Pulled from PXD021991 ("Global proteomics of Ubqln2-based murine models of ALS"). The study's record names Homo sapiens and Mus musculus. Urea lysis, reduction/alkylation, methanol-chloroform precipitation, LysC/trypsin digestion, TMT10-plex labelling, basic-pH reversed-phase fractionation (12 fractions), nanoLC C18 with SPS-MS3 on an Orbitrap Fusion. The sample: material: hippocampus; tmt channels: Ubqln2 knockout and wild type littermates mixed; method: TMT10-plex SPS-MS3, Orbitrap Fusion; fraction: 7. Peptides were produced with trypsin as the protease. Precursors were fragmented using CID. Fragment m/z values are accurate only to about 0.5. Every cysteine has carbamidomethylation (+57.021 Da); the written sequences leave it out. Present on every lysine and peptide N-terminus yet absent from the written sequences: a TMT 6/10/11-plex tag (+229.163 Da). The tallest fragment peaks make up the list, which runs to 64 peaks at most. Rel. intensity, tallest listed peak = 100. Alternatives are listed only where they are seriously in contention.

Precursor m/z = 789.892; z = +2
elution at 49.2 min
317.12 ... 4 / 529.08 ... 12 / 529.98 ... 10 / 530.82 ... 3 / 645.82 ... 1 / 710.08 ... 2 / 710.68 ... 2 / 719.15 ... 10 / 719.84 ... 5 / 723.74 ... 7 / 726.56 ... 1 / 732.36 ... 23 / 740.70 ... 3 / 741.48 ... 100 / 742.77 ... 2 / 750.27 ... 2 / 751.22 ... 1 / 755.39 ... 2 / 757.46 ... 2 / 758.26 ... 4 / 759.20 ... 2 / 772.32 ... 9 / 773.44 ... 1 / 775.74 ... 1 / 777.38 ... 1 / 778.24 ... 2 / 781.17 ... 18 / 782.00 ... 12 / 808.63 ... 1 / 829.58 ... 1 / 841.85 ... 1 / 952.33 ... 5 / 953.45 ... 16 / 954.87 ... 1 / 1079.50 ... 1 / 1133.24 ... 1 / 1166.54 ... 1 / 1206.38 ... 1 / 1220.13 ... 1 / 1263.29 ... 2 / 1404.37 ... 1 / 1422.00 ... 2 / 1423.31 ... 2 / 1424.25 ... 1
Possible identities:
- SPDPDPNLSHDR, leaning, 65%
Measured neutral mass: 1577.769 Da
Annotation:
953.45  y8
317.12  b1
529.08  b3
952.33  b7
741.48  y6 or b5
781.17  p-18^2+